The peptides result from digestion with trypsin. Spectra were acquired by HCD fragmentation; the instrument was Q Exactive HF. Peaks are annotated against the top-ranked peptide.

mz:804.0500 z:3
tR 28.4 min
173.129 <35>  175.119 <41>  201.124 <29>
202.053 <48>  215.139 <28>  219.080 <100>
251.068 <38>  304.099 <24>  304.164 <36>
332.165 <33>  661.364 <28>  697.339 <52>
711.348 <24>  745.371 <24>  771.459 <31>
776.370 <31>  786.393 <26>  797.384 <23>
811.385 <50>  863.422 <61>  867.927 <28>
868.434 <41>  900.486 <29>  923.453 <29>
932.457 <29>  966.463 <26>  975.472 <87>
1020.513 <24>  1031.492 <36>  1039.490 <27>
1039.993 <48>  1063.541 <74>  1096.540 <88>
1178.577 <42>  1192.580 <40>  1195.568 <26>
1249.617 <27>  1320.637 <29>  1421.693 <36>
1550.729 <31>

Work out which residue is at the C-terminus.
Lysine (K)

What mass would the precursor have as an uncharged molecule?
Result 2409.128 Da; calc: (m/z − 1.00728) × 3.

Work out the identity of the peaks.
y5 (661.364) | y7 (863.422) | y9 (1063.541) | y10 (1192.580) | y11 (1320.637) | y12 (1421.693) | y12(2+) (711.348) | y13 (1550.729) | y14(2+) (811.385) | y15(2+) (867.927) | y17(2+) (975.472) | y18(2+) (1039.993) | y19(2+) (1096.540) | b2 (219.080) | b3 (332.165) | y16-NH3(2+) (923.453) | y17-H2O(2+) (966.463) | y18-NH3(2+) (1031.492) | SL-CO internal (173.129) | SL internal (201.124) | y15(2+) isotope (868.434)

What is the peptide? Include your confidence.
#1 AM[Oxidation]LESQLAETQESLSDETRQK (high, 99%)

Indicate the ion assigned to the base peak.
For m/z 219.080, the assignment is b2: the first 2 residues (AM), charge 1+.